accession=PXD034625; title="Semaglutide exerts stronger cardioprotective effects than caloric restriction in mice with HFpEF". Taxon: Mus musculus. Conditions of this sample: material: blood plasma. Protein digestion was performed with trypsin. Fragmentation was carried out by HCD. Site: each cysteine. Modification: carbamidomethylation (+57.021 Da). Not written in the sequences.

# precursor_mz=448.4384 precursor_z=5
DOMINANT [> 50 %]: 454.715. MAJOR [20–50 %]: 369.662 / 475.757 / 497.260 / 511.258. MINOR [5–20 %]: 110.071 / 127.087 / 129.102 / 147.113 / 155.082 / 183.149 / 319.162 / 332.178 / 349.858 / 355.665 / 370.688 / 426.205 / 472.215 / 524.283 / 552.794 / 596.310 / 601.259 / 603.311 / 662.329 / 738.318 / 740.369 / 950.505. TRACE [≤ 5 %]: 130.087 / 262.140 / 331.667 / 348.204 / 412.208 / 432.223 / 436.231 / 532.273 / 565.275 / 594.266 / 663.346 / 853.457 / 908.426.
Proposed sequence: RAEDEHLGILGPPIHANVGDK - firm, 99%
Error: +0.2 ppm
Matched intensity: 83%
Protein match: Ceruloplasmin (Cp, Q61147)
Location: 794-814
Protein's organism: Mus musculus
Residues the ladder does not order: R1-D4, N17-V18
Assignments:
b8++: 454.715
b6++: 369.662
b9++: 511.258
y9++: 475.757
y7: 740.369
imm H: 110.071
y7++: 370.688
b7++: 426.205
int. GP-CO: 127.087
y10++: 524.283
y9: 950.505
b6: 738.318
b5: 601.259
y10+++: 349.858
y11++: 552.794
y6: 603.311
b4: 472.215
int. GP: 155.082
y1: 147.113
y1-H2O: 129.102
y3: 319.162
b11++: 596.310
b8: 908.426
y1-NH3: 130.087
int. IHAN: 436.231
y5: 532.273
y2: 262.140
y8: 853.457
int. PIH: 348.204